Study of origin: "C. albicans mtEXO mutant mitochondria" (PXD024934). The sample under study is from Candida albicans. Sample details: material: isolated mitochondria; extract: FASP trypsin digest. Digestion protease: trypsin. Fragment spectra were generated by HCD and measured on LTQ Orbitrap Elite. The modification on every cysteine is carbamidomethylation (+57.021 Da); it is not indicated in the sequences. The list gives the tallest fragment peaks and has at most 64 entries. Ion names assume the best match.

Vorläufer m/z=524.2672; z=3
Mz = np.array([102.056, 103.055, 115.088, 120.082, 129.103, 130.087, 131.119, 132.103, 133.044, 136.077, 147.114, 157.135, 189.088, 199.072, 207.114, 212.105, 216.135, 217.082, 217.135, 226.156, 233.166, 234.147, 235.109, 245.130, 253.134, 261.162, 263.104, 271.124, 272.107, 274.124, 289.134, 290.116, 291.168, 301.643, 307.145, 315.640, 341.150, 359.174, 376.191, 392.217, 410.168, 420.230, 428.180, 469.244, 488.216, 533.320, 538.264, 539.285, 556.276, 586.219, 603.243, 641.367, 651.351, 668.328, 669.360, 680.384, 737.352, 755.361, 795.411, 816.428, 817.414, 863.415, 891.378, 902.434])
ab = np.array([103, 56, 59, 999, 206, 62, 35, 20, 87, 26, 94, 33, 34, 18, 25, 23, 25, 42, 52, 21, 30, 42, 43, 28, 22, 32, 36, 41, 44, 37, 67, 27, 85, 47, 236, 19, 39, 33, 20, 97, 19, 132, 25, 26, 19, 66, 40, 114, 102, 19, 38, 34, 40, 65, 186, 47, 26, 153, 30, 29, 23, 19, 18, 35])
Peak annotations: 102.056 -> Imm-E, 120.082 -> Imm-F, 129.103 -> y1-H2O, 130.087 -> y1-NH3, 147.114 -> y1, 189.088 -> internal-ES-CO, 199.072 -> internal-ES-H2O, 207.114 -> internal-FS-CO, 212.105 -> internal-PN, 216.135 -> y2-H2O, 217.082 -> internal-ES, 226.156 -> b2, 233.166 -> internal-IF-CO, 234.147 -> y2, 235.109 -> internal-FS, 261.162 -> internal-IF, 291.168 -> y3, 341.150 -> internal-PNE, 392.217 -> y4, 428.180 -> internal-PNES, 469.244 -> b4, 538.264 -> b5-H2O, 539.285 -> y5, 556.276 -> b5, 641.367 -> a6, 651.351 -> b6-H2O, 668.328 -> y6, 669.360 -> b6, 737.352 -> y7-H2O, 755.361 -> y7, 816.428 -> b7, 902.434 -> y8
Proposed peptides:
  KPNESIFSEFTGSK	99%
Theoretical neutral mass: 1569.7675 Da
Precursor error: +7.8 ppm
Species: Candida albicans
Neutral mass: 1569.780 Da
Stretches of unproven order: K1-P2, N3-E4
Probable co-eluting peptide: CKPFNEDFLLCK [z=3] - 289.134 -> b2, 307.145 -> y2, 420.230 -> y3, 680.384 -> y5, 795.411 -> y6, 891.378 -> b7